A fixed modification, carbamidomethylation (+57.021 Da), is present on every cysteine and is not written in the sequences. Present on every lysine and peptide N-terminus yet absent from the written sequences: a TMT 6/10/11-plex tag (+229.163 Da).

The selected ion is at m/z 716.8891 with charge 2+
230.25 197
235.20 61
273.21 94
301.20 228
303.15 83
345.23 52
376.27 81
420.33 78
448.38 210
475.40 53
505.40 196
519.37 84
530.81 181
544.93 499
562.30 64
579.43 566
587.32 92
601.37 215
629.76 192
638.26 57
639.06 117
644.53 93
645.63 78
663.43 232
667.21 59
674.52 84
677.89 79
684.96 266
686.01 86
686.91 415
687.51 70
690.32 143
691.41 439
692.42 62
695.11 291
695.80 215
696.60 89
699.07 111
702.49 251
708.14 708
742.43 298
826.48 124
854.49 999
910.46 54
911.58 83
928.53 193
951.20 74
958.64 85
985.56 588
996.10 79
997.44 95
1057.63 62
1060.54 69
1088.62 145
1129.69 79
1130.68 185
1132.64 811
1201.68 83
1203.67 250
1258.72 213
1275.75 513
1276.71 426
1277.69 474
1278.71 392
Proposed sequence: AFGWYPHLGR [confident]
PTMs: only the fixed ones | Elemental formula: C67[13C]4H98N17[15N]O14 | Monoisotopic mass: 1431.7614 Da | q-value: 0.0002 | From protein: Lactadherin (Mfge8, P21956) | Species: Mus musculus | Neutral mass: 1431.764 Da | Stretches of unproven order: P6-H7
Fragment ions: y3 345.23, y5 579.43, y6 742.43, y7 928.53, y8 985.56, y9 1132.64, b1 301.20, b2 448.38, b3 505.40, b4 691.41, b5 854.49, b7 1088.62, b7++ 544.93, b8 1201.68, b8++ 601.37, b9 1258.72, y5-NH3 562.30, y7-H2O 910.46, y7-NH3 911.58, a1 273.21, a2 420.33, a4 663.43, a5 826.48, a7 1060.54, prec-H2O++ 708.14, b4 M+1 692.42

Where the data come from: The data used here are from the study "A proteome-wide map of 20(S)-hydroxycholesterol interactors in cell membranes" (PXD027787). The material is from Mus musculus. A biotinylated, photoreactive chemoproteomics probe mimicking the osteogenic oxysterol 20(S)-hydroxycholesterol was used to map its protein interactors in membranes of living mouse fibroblasts. Probe pulldowns with competition by 20(S)-hydroxycholesterol and related sterols were quantified by TMT multiplexing or label-free analysis. Biotinylated probe pulldowns from NIH3T3 cell lysates; on-bead reduction, alkylation and trypsin digestion; C18 stage-tip desalting; TMT6/TMT10 labelling or label-free; Orbitrap Eclipse with real-time search and Q Exactive HF. Recorded for this sample: strain: NIH3T3; material: cell lysate; extract: biotinylated 20(S)-hydroxycholesterol probe pulldown; method: TMT6plex labelling, real-time search. The protease used was trypsin. For these spectra the fragmentation method was CID. Fragment m/z values are accurate only to about 0.5.